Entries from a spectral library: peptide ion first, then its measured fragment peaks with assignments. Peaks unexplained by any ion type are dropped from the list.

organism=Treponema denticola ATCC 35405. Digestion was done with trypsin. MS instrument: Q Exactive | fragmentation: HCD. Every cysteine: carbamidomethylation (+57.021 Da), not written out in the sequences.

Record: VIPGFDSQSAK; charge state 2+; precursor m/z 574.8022
<peaks>
120.081 [3521] [Imm-F]
129.102 [10000] [y(1)-H2O]
130.087 [3132] [y(1)-NH3]
147.113 [4846] [y(1)]
185.165 [3455] [a(2)]
200.139 [904] [y(2)-H2O]
201.124 [1200] [y(2)-NH3]
213.160 [956] [b(2)]
218.150 [1187] [y(2)]
305.183 [1027] [y(3)]
417.177 [1075] [internal PGFD]
468.725 [1030] [y(9) 2+]
520.274 [1521] [y(5)]
635.301 [1023] [y(6)]
782.370 [1140] [y(7)]
839.390 [3130] [y(8)]
936.442 [1230] [y(9)]
</peaks>
Posterior probability: 99%

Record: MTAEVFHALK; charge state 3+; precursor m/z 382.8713
<peaks>
120.081 [10000] [Imm-F]
129.102 [4678] [y(1)-H2O]
130.086 [3806] [y(1)-NH3]
147.113 [4348] [y(1)]
205.101 [2325] [a(2)]
233.096 [803] [b(2)]
260.197 [1362] [y(2)]
300.154 [606] [internal AEV]
302.133 [1100] [internal TAE]
322.187 [1037] [internal HAL]
331.234 [2576] [y(3)]
356.172 [4165] [internal FHA]
413.236 [764] [y(7)-H2O 2+]
455.241 [1719] [internal VFHA]
468.294 [3264] [y(4)]
513.247 [938] [internal EVFH]
615.362 [2996] [y(5)]
714.431 [1981] [y(6)]
843.476 [1219] [y(7)]
</peaks>
Posterior probability: 99%

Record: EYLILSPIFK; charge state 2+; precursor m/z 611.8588
<peaks>
120.081 [3218] [Imm-F]
129.102 [3677] [y(1)-H2O]
130.086 [1144] [y(1)-NH3]
136.076 [4839] [Imm-Y]
147.113 [1959] [y(1)]
157.098 [425] [internal SP-CO]
173.129 [348] [internal LS-CO]
183.149 [2517] [internal PI-CO]
185.092 [869] [internal SP]
199.181 [2627] [internal LI-CO]
201.124 [772] [internal LS]
211.144 [2249] [internal PI]
227.176 [1289] [internal LI]
233.165 [345] [internal IF-CO]
261.159 [290] [internal IF]
265.119 [10000] [a(2)]
275.103 [1387] [b(2)-H2O]
276.171 [1132] [y(2)-H2O]
277.156 [347] [y(2)-NH3]
280.166 [1722] [internal LSP-H2O]
293.114 [4624] [b(2)]
294.181 [5947] [y(2)]
298.177 [1887] [internal LSP]
314.207 [396] [internal ILS]
358.213 [1088] [internal PIF]
388.187 [1251] [b(3)-H2O]
406.198 [750] [b(3)]
407.267 [525] [y(3)]
411.262 [696] [internal ILSP]
445.245 [828] [internal SPIF]
504.319 [5454] [y(4)]
573.344 [485] [y(5)-H2O]
591.351 [2976] [y(5)]
686.428 [321] [y(6)-H2O]
704.435 [2754] [y(6)]
817.519 [1466] [y(7)]
930.605 [591] [y(8)]
</peaks>
Posterior probability: 99%

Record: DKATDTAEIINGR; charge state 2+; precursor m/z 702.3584
<peaks>
155.082 [2028] [internal AT-H2O]
158.092 [1333] [y(1)-NH3]
173.093 [1142] [internal AT]
175.119 [3830] [y(1)]
217.082 [3788] [internal TD]
226.119 [8061] [b(2)-H2O]
227.103 [1495] [b(2)-NH3]
228.134 [4454] [internal IN]
232.141 [1807] [y(2)]
244.130 [4515] [b(2)]
270.107 [1289] [internal ATD-H2O]
288.120 [1183] [internal ATD]
297.156 [4190] [b(3)-H2O]
302.136 [1206] [internal TAE]
314.170 [1129] [internal AEI]
315.166 [4555] [b(3)]
346.184 [2555] [y(3)]
442.242 [1144] [y(4)-NH3]
459.270 [2812] [y(4)]
572.353 [4712] [y(5)]
772.431 [5057] [y(7)]
873.480 [10000] [y(8)]
988.506 [7017] [y(9)]
1071.544 [1230] [y(10)-H2O]
1089.555 [9747] [y(10)]
1142.582 [1528] [y(11)-H2O]
1160.590 [9633] [y(11)]
</peaks>
Posterior probability: 99%

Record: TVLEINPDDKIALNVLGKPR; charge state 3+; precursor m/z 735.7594
<peaks>
173.129 [10000] [a(2)]
175.119 [2551] [y(1)]
201.124 [6338] [b(2)]
272.173 [3669] [y(2)]
299.172 [1489] [internal ALN]
314.207 [1213] [b(3)]
456.210 [1331] [internal PDDK]
457.289 [1889] [y(4)]
570.375 [1816] [y(5)]
768.458 [1534] [y(14) 2+]
783.487 [1650] [y(7)]
896.580 [1254] [y(8)]
967.615 [2966] [y(9)]
1080.697 [1607] [y(10)]
</peaks>
Posterior probability: 99%

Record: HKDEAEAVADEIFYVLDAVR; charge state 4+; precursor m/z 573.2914
<peaks>
120.081 [10000] [Imm-F]
136.076 [8696] [Imm-Y]
143.118 [1305] [internal AV-CO]
158.093 [655] [y(1)-NH3]
159.077 [356] [internal AD-CO]
171.113 [973] [internal AV]
175.119 [2871] [y(1)]
185.165 [587] [internal VL-CO]
187.071 [1140] [internal AD]
201.087 [428] [internal EA]
213.160 [352] [internal VL]
229.118 [432] [internal LD]
235.144 [1097] [internal YV-CO]
245.076 [1146] [internal DE]
257.161 [662] [y(2)-NH3]
263.139 [471] [internal YV]
274.188 [396] [y(2)]
283.144 [938] [internal FY-CO]
286.140 [728] [internal VAD]
300.157 [801] [internal EAV]
311.139 [544] [internal FY]
316.114 [1016] [internal DEA]
328.191 [470] [y(6)-NH3 2+]
345.225 [4712] [y(3)]
357.177 [314] [internal AVAD]
358.160 [285] [internal DEI]
391.178 [1289] [b(7) 2+]
399.226 [474] [internal VLDA]
429.197 [269] [internal ADEI]
440.713 [1176] [b(8) 2+]
443.228 [314] [y(4)-NH3]
460.252 [3215] [y(4)]
476.231 [259] [b(9) 2+]
510.232 [317] [b(4)]
533.744 [2323] [b(10) 2+]
581.271 [455] [b(5)]
598.267 [1652] [b(11) 2+]
654.808 [264] [b(12) 2+]
672.405 [3823] [y(6)]
692.300 [324] [b(6)-H2O]
710.308 [762] [b(6)]
763.336 [259] [b(7)-H2O]
781.347 [1670] [b(7)]
835.469 [3130] [y(7)]
880.418 [1126] [b(8)]
951.459 [496] [b(9)]
982.537 [1151] [y(8)]
1066.484 [659] [b(10)]
1195.528 [1378] [b(11)]
1308.611 [282] [b(12)]
</peaks>
Posterior probability: 99%